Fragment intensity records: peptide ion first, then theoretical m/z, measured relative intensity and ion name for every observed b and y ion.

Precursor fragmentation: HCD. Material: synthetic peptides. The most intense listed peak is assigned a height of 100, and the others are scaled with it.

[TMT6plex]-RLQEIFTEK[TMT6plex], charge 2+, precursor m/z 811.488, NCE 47
376.276 85 y1
378.732 19 b4++
386.271 100 b1
499.355 37 b2
505.318 29 y2
606.366 25 y3
627.414 19 b3
753.434 21 y4
756.457 40 b4
866.518 6 y5
869.541 8 b5
1016.609 2 b6
1246.699 6 b8

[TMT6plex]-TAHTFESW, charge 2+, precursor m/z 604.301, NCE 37
205.097 51 y1
292.129 38 y2
320.684 100 b4++
331.218 21 b1
394.219 11 b5++
402.255 79 b2
458.740 30 b6++
502.256 6 b7++
539.314 87 b3
640.362 38 b4
787.430 14 b5
916.473 12 b6
1003.505 4 b7

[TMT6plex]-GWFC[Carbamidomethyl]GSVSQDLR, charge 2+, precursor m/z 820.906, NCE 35
175.119 17 y1
287.192 11 b1
288.203 100 y2
403.230 2 y3
473.271 10 b2
618.321 2 y5
620.339 9 b3
780.370 7 b4
837.392 4 b5
861.442 5 y8
924.424 8 b6
1021.473 5 y9
1023.492 10 b7
1110.524 4 b8
1168.542 8 y10
1238.583 2 b9
1353.609 31 b10
1354.621 21 y11
1466.694 3 b11

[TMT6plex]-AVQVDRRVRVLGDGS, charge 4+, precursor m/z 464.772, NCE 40
106.050 100 y1
163.071 20 y2
301.207 82 b1
352.215 8 b7+++
372.220 27 y10+++
400.276 68 b2
437.272 13 b9+++
449.769 9 b6++
470.295 5 b10+++
507.989 9 b11+++
526.997 47 b12+++
527.820 5 b7++
528.334 46 b3
557.826 4 y10++
565.339 19 b13+++
577.354 4 b8++
584.346 10 b14+++
627.403 10 b4
742.430 78 b5
802.442 3 y8

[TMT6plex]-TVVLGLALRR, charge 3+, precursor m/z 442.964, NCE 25
175.119 63 y1
222.656 3 y3++
258.174 9 y4++
314.716 8 y5++
331.220 11 y2
343.227 16 y6++
399.769 10 y7++
430.286 29 b2
444.304 15 y3
449.303 3 y8++
498.837 9 y9++
515.341 25 y4
529.355 75 b3
576.887 100 b9++
628.425 4 y5
642.439 17 b4
685.447 18 y6
699.460 63 b5
798.531 4 y7
812.544 11 b6
883.581 7 b7
996.668 2 y9

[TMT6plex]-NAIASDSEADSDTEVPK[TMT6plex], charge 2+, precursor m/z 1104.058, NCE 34
344.213 10 b1
376.276 7 y1
415.250 21 b2
473.328 100 y2
528.334 24 b3
572.397 11 y3
599.371 15 b4
686.403 4 b5
701.440 3 y4
801.430 18 b6
802.487 12 y5
888.462 3 b7
917.514 1 y6
1004.546 7 y7
1017.505 6 b8
1088.542 4 b9
1119.573 2 y8
1190.610 3 y9
1203.569 9 b10
1405.628 5 b12
1406.685 8 y11
1608.744 2 y13
1635.718 4 b14
1679.781 2 y14
1734.787 4 b15

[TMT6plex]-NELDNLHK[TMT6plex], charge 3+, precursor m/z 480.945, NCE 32
257.171 95 y2++
313.713 15 y3++
344.213 5 b1
370.734 15 y4++
376.276 92 y1
428.248 2 y5++
473.256 29 b2
484.790 3 y6++
513.335 100 y2
533.280 7 b7++
586.340 17 b3
626.419 7 y3
701.367 69 b4
740.462 3 y4
815.410 92 b5
855.489 2 y5
928.494 36 b6

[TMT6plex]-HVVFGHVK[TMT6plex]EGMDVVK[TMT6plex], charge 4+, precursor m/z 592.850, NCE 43
184.118 5 b1++
233.652 3 b2++
283.187 3 b3++
356.721 1 b4++
367.229 100 b1
376.276 51 y1
385.232 2 b5++
453.761 6 b6++
454.952 2 b8+++
466.298 76 b2
475.344 28 y2
503.295 1 b7++
516.973 1 b10+++
565.366 36 b3
574.413 14 y3
598.996 1 b12+++
682.405 6 y8++
689.440 7 y4
712.434 20 b4
731.939 3 y9++
746.445 2 b9++
769.456 35 b5
820.480 3 y5
828.979 1 y11++
877.501 5 y6
897.990 1 b12++
902.513 1 y12++
906.515 4 b6
1005.583 1 b7
1006.544 3 y7

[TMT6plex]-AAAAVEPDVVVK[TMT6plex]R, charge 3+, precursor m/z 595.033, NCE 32
175.119 7 y1
301.207 7 b1
415.295 100 y5++
514.319 14 b4
521.335 64 y7++
613.387 14 b5
741.946 7 y12++
742.430 36 b6
954.509 14 b8